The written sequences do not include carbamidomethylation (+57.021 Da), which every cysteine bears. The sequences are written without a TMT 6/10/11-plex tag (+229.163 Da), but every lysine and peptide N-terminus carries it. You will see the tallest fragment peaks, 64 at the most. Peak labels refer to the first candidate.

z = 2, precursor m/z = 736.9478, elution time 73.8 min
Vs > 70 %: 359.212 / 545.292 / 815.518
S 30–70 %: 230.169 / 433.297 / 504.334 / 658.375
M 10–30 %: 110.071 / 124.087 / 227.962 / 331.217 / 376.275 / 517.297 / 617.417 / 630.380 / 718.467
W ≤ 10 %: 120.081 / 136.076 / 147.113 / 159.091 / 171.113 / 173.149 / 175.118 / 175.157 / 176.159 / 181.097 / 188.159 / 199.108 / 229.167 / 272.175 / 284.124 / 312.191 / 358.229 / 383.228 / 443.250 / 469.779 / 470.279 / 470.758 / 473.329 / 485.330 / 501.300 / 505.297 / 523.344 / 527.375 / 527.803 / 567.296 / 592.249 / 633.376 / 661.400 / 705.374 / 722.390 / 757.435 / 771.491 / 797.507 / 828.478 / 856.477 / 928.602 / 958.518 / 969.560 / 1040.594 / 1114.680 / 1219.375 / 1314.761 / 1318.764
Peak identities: 159.091: W immonium, 171.113: int PT-CO, 181.097: int PT-H2O, 199.108: int PT, 230.169: intact tag, 312.191: int IPT, 331.217: a1, 359.212: b1, 376.275: y1, 383.228: int PTIA, 433.297: y2, 504.334: y3, 517.297: a2, 545.292: b2, 617.417: y4, 630.380: a3, 658.375: b3, 718.467: y5, 797.507: y6-H2O, 815.518: y6, 828.478: a5, 856.477: b5, 928.602: y7, 969.560: b6, 1040.594: b7, 1114.680: y8
Rank 1: EWIPTIAGK (confident)
Calculated mass: 1471.8804 Da
Error: +0.4 ppm
Intensity explained: 79%
From protein: ALG-2 interacting protein X (ALiX, Q9VB05)
Residues: 242-250
Measured neutral mass: 1471.881 Da
Order not shown by the fragments: none

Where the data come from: Sample from Drosophila melanogaster. Sample conditions: material: embryos; time: 18-24 h after egg laying; extract: anti-HA immunoprecipitation; mixed conditions: BRWD3-HA IP and Oregon-R control IP, 3 replicates each. The sample was digested using trypsin. Instrument used: Orbitrap Fusion. Fragmentation used: HCD.